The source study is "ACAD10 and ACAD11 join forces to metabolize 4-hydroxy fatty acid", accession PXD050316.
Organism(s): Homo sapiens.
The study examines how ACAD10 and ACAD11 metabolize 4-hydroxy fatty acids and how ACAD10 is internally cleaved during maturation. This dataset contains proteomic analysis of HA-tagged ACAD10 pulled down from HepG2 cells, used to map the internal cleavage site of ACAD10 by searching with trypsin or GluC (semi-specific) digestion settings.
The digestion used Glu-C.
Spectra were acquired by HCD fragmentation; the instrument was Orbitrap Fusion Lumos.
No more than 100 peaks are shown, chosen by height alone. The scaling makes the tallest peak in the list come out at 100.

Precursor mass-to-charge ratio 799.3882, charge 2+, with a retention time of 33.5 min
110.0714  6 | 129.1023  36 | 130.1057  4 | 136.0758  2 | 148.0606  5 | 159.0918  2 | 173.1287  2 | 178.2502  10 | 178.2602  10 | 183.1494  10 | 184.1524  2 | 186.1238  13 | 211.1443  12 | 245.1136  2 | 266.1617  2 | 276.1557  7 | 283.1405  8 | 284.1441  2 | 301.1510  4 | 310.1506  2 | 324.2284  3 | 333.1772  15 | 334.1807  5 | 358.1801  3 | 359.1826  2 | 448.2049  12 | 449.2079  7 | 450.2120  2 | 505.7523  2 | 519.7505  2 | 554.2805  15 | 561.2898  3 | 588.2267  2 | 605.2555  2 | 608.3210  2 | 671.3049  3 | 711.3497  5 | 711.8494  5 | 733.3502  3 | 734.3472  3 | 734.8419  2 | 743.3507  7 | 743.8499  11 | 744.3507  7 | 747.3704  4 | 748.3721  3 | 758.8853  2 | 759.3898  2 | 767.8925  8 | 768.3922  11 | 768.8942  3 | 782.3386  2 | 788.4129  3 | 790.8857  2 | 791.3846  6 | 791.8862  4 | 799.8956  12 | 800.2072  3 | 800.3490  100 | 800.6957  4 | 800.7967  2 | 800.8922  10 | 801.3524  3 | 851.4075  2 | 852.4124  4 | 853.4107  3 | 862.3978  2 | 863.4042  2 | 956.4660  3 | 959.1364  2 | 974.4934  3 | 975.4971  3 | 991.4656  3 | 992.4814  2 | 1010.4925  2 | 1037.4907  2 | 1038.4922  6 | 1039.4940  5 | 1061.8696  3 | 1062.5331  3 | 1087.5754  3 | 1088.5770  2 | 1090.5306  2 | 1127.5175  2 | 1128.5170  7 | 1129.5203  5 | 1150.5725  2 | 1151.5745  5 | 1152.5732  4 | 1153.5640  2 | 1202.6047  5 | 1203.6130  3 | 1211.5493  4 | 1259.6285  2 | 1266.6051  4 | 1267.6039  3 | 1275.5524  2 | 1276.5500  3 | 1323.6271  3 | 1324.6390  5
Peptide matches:
#1 LPIM(ox)HQDWLN(deam)GKE (almost certain)
Mods: oxidation on M4 and deamidation on N10 | Share of listed intensity explained: 22% | Bond coverage: 11 of 12 | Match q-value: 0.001 | Order taken from the database: L1-P2
Peak annotations: 148.0606 y1, 276.1557 y2, 333.1772 y3, 448.2049 y4, 561.2898 y5, 747.3704 y6, 862.3978 y7, 1127.5175 y9, 211.1443 b2, 324.2284 b3, 608.3210 b5, 851.4075 b7, 1037.4907 b8, 1150.5725 b9, 1323.6271 y11-CH4SO, 183.1494 a2, 301.1510 internal-N(deam)GK, 358.1801 internal-PIM(ox), 110.0714 Imm-H, 159.0918 Imm-W, 184.1524 a2 M+1, 334.1807 y3 M+1, 449.2079 y4 M+1, 450.2120 y4 M+2, 748.3721 y6 M+1, 863.4042 y7 M+1